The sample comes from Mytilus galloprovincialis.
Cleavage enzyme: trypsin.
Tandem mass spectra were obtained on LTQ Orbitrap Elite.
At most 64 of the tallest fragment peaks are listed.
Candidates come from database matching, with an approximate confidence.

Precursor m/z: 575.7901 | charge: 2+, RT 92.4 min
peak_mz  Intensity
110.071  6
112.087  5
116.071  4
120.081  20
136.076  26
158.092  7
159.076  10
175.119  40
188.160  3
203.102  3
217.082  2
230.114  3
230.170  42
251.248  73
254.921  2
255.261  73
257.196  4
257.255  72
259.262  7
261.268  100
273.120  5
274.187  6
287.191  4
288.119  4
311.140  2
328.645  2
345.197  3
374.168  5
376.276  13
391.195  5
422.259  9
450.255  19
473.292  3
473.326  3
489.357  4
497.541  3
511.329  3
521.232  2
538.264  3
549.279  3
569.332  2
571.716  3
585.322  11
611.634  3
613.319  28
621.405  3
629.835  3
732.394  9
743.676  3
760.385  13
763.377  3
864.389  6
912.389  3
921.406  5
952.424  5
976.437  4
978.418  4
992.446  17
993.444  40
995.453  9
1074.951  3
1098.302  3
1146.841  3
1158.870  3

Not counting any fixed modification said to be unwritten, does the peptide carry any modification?
Yes, report a TMT 6/10/11-plex tag on the N-terminus.

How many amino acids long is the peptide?
Peptide length = 7 residues.

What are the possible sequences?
{"[+229.1629]-GYYFTDR": "95%"}

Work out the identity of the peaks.
  175.119 y1 +R
  391.195 y3 +TD
  538.264 y4 +F
  864.389 y6 +YY
  287.191 b1 +[+229.1629]-G
  450.255 b2 +Y
  613.319 b3 +Y
  760.385 b4 +F
  158.092 y1-NH3
  273.120 y2-NH3
  374.168 y3-NH3
  521.232 y4-NH3
  422.259 a2
  585.322 a3
  732.394 a4
  112.087 imm R-NH3
  120.081 imm F
  136.076 imm Y
  230.170 whole tag

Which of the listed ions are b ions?
b1, b2, b3 and b4.

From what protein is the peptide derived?
MAGUK p55 subfamily member 6 (MGAL_10B005294, A0A8B6DCW7), residues 405 to 411.